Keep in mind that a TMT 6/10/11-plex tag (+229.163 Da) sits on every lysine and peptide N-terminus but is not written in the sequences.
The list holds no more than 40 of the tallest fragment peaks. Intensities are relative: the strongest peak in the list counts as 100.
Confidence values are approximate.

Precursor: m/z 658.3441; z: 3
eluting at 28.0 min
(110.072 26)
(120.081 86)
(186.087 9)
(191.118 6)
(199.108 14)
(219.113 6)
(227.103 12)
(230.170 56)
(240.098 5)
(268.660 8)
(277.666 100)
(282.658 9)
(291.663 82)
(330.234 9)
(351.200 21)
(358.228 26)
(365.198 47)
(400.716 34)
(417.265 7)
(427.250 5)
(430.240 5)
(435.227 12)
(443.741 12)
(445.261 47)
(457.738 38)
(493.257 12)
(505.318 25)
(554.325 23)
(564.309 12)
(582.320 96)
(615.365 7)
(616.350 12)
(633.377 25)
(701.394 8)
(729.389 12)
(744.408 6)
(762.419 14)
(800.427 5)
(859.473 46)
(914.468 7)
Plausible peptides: {"QSHFANAEPEQKE": 0.99}
Precursor error: +2.5 ppm
Backbone bonds with an ion: 11 of 12
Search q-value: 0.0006
Source protein: Convicilin (cvc, Q9M3X6)
Protein positions: 583-595
Species: Pisum sativum
Observed mass: 1972.010 Da
Peaks accounted for:
110.072	immonium H
120.081	immonium F
186.087	AN internal
191.118	FA-CO internal
199.108	EP-CO internal
219.113	FA internal
227.103	EP internal
230.170	whole tag
282.658	b3-H2O++
291.663	b3++
330.234	a1
358.228	b1
365.198	b4++
400.716	b5++
417.265	a2
427.250	b2-H2O
430.240	y5++
445.261	b2
457.738	b6++
493.257	b7++
505.318	y2
554.325	a3
564.309	b3-H2O
582.320	b3
615.365	y3-H2O
616.350	y3-NH3
633.377	y3
701.394	a4
729.389	b4
744.408	y4-H2O
762.419	y4
800.427	b5
859.473	y5
914.468	b6

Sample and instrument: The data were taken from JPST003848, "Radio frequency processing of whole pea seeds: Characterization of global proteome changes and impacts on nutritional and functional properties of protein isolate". The sample originates from Lathyrus oleraceus subsp. oleraceus. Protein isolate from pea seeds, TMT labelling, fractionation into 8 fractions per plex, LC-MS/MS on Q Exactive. Conditions of this sample: material: seed protein isolate. The proteins were cleaved with trypsin. Fragmentation by HCD; spectra measured on Q Exactive.